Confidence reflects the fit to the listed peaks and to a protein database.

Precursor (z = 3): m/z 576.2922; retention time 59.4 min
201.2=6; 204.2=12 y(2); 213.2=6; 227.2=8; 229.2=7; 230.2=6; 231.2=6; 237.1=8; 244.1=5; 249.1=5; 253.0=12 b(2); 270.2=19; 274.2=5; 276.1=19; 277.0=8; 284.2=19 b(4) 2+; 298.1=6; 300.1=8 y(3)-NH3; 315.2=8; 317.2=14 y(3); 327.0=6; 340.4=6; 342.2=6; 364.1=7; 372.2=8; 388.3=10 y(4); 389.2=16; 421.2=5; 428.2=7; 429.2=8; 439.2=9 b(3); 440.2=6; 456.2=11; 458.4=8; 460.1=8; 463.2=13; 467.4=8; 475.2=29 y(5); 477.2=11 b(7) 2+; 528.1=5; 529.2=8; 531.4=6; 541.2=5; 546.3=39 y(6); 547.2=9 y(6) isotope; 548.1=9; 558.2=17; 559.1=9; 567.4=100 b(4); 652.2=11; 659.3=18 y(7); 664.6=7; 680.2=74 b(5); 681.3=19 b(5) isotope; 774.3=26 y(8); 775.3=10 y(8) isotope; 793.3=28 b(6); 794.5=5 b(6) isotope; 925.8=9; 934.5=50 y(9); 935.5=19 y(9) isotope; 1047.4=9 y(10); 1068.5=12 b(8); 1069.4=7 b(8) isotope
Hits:
1) HDWQIIC(cam)DLASALGK (prob. 99%)
Chemical formula: C76H119N21O23S | Theoretical neutral mass: 1725.8508 Da | Precursor mass error: +2.3 ppm | Cleavages seen: 12 of 14 | Residues the ladder does not order: H1-D2, G14-K15

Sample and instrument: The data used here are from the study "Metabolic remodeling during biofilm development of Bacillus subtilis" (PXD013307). The sample analysed here came from Bacillus subtilis subsp. subtilis NCIB 3610 = ATCC 6051 = DSM 10. enzyme=trypsin. Fragmentation = HCD. Low-resolution MS/MS; allow 0.5 m/z on fragment masses.